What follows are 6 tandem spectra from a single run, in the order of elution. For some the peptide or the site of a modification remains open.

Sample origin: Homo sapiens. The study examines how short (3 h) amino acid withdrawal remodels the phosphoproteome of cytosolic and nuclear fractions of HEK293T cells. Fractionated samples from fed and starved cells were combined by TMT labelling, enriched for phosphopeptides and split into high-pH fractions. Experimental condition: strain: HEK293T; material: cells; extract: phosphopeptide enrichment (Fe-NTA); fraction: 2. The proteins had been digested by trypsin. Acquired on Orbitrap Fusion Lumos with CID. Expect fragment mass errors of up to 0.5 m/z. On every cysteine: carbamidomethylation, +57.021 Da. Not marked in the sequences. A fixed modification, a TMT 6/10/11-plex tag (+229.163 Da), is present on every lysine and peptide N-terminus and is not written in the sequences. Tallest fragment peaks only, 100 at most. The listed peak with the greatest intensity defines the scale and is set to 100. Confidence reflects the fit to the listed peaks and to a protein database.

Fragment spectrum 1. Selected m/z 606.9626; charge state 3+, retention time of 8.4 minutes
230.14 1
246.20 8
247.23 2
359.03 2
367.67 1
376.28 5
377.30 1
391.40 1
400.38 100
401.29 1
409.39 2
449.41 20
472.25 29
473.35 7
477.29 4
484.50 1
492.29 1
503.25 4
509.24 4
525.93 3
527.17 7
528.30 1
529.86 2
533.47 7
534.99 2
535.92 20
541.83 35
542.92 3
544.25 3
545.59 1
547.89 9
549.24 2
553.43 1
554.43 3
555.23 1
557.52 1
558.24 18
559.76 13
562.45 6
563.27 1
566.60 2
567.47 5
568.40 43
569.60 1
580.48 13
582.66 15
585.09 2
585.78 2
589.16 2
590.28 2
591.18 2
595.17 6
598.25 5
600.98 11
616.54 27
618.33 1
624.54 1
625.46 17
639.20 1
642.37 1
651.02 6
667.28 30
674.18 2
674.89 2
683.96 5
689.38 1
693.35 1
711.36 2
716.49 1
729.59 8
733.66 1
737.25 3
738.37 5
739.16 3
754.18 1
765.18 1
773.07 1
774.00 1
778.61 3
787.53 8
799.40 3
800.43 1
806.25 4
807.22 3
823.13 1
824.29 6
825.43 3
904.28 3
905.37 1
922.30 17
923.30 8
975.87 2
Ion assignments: 246.20 y2 | 472.25 y4 | 922.30 y8 | 533.47 b5(2+) | 787.53 b9(2+) | 503.25 y9-H3PO4(2+) | 799.40 b3-H3PO4 | 400.38 b3-H3PO4(2+) | 534.99 b6-H3PO4(2+) | 625.46 b7-H3PO4(2+) | 738.37 b9-H3PO4(2+) | 600.98 precursor-H2O(3+) | 473.35 y4 M+1 | 800.43 b3-H3PO4 M+1 | 923.30 y8 M+1
Potential peptides:
* EKT(+79.97)PATT(+79.97)PEAR: possible, 60%
Precursor neutral mass: 1817.866 Da

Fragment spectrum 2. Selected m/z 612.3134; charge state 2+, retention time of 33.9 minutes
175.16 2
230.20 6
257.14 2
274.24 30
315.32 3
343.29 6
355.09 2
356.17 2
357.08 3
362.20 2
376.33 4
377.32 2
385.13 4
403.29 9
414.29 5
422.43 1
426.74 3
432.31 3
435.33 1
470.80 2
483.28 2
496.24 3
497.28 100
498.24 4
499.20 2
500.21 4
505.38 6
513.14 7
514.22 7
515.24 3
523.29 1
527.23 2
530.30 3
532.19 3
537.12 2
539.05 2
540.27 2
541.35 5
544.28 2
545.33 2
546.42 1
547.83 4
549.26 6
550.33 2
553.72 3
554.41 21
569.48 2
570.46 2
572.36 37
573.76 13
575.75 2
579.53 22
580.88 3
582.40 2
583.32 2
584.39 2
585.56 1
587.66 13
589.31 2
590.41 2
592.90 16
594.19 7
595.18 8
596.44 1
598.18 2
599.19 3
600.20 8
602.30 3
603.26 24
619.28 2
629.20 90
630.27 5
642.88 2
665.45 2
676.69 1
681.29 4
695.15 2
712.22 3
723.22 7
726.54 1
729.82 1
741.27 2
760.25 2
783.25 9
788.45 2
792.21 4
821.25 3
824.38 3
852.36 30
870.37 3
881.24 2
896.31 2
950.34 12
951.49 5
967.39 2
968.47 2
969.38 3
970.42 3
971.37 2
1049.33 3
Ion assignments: 175.16 y1 | 274.24 y2 | 403.29 y3 | 532.19 y4 | 629.20 y5 | 881.24 y7 | 343.29 b1 | 414.29 b2 | 595.18 b3 | 821.25 b5 | 950.34 b6 | 257.14 y2-NH3 | 712.22 y6-H3PO4 | 792.21 y6-H2O | 783.25 y7-H3PO4 | 497.28 b3-H3PO4 | 852.36 b6-H3PO4 | 603.26 precursor-H2O(2+) | 498.24 b3-H3PO4 M+1 | 630.27 y5 M+1
Potential peptides:
* IAT(+79.97)PEEVR: probable, 95%
Formula: C47[13C]4H88N12[15N]O19P; Explained intensity: 51%; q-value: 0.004; Species: Homo sapiens; Precursor neutral mass: 1222.612 Da

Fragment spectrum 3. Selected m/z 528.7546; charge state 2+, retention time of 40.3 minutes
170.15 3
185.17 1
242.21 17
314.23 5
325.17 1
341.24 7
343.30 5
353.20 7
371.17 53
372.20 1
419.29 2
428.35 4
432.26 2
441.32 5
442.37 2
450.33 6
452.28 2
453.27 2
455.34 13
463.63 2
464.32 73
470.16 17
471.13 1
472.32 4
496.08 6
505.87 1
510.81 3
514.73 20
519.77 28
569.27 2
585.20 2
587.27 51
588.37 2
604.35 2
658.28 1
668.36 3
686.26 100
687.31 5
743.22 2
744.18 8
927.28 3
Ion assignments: nothing assigned
Potential peptides: none found
Precursor neutral mass: 1055.495 Da

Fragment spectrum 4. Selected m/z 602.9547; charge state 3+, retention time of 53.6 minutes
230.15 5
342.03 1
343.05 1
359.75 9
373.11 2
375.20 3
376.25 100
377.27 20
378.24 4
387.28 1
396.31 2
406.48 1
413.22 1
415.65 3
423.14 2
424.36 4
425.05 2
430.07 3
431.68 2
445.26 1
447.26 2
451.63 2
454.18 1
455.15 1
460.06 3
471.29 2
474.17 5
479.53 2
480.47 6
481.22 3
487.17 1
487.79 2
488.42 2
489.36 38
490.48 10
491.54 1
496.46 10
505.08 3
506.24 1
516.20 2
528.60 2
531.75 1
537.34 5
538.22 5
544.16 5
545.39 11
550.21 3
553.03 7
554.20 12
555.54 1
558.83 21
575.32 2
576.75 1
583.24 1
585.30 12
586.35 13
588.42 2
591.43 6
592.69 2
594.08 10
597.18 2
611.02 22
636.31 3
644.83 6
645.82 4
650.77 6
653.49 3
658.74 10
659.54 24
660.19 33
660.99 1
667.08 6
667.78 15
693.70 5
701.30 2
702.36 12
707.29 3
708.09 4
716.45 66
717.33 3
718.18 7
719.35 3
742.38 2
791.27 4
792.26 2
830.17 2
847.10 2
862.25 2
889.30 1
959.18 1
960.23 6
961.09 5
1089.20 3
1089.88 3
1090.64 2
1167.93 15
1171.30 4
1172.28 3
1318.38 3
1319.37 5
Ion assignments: 376.25 y1 | 489.36 y2 | 359.75 y4(2+) | 424.36 y5(2+) | 474.17 b2 | 960.23 b6 | 545.39 b7(2+) | 1318.38 b9 | 660.19 b9(2+) | 716.45 b10(2+) | 586.35 y3-H2O | 701.30 y4-NH3 | 791.27 b5-H3PO4 | 862.25 b6-H3PO4 | 431.68 b6-H3PO4(2+) | 496.46 b7-H3PO4(2+) | 611.02 b9-H3PO4(2+) | 658.74 y9-NH3(2+) or y9-H2O(2+) | 667.78 y9(2+) or b10-H3PO4(2+) | 377.27 y1 M+1 | 490.48 y2 M+1 | 792.26 b5-H3PO4 M+1 | 961.09 b6 M+1
Potential peptides:
* EDTS(+79.97)FAENDIK: likely, 80%
* EDT(+79.97)SFAENDIK: unlikely, 10%
The site of the modification is ambiguous.
Species: Homo sapiens; Precursor neutral mass: 1805.842 Da

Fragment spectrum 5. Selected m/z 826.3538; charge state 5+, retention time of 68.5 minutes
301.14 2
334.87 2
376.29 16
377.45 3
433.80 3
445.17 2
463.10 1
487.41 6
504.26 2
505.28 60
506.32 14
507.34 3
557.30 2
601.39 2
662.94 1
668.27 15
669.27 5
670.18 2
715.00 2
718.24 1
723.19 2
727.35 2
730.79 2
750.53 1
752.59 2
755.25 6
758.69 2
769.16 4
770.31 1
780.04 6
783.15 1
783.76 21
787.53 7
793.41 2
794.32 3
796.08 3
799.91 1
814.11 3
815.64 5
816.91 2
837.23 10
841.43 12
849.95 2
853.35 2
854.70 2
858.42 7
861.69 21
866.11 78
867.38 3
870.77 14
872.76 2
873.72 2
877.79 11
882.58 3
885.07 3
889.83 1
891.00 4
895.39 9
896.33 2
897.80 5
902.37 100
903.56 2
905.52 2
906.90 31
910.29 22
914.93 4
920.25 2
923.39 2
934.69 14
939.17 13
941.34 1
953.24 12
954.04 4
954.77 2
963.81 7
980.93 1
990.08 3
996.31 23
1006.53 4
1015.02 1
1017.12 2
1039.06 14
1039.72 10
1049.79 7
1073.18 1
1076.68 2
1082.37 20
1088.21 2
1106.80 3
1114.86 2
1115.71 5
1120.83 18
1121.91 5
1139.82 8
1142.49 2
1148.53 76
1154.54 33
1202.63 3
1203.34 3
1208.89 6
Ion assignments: 376.29 y1 | 505.28 y2 | 668.27 y3 | 1148.53 y23(3+) | 910.29 b18(3+) | 953.24 b19(3+) | 1082.37 b22(3+) | 1154.54 b24(3+) | 867.38 y5-NH3 | 996.31 b20(3+) or y6-NH3 | 377.45 y1 M+1 | 506.32 y2 M+1 | 669.27 y3 M+1
Potential peptides:
* VLDEEGS(+79.97)EREFDEDS(+79.97)DEKEEEEDTYEK: probable, 95%
Formula: C158[13C]12H260N35[15N]3O76P2; Explained intensity: 34%; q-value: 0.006; Species: Homo sapiens; Precursor neutral mass: 4126.733 Da

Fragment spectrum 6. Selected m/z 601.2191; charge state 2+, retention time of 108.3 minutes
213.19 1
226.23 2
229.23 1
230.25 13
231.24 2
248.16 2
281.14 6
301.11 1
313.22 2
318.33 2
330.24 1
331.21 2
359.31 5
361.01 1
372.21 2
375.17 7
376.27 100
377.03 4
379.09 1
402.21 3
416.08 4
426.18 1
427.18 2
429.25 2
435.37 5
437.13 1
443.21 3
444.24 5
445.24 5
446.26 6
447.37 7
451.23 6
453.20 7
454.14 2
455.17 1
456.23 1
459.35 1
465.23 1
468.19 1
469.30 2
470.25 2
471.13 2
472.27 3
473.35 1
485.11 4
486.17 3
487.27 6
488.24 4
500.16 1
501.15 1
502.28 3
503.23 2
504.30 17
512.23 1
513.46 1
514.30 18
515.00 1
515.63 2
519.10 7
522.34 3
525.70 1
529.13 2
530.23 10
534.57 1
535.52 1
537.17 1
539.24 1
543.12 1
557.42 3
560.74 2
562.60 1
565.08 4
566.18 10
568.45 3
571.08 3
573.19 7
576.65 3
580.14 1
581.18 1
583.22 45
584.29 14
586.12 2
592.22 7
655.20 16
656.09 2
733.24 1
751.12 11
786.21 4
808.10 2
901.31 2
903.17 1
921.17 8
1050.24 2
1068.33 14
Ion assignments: nothing assigned
Potential peptides: unknown
Precursor neutral mass: 1200.424 Da